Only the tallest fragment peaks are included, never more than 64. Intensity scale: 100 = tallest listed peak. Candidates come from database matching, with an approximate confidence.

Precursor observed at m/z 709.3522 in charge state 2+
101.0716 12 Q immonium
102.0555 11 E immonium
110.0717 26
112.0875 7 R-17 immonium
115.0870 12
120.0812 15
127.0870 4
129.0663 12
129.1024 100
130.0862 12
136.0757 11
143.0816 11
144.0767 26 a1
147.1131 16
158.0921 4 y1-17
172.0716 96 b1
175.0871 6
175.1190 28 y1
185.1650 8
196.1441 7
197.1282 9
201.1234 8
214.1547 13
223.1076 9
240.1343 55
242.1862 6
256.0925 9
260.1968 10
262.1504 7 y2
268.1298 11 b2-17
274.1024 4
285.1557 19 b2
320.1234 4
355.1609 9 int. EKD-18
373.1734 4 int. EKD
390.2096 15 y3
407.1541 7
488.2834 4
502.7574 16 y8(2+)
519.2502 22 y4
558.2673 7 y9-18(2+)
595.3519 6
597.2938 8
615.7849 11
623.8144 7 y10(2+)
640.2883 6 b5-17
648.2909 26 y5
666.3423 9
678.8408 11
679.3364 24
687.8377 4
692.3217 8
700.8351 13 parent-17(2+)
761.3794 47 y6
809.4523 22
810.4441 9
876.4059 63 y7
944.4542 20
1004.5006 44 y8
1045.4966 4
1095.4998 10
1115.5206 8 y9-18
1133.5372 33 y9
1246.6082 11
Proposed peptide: [Carbamyl]-QIEKDLEEQSR (99%)
Molecular formula: C57H96N18O24
Error: +3.8 ppm
Backbone bonds with an ion: 10 of 10
Protein match: DCC-interacting protein 13-alpha (APPL1, Q9UKG1)
Species: Homo sapiens

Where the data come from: The biological source of the sample is Homo sapiens. The protease here was trypsin. For these spectra the fragmentation method was HCD.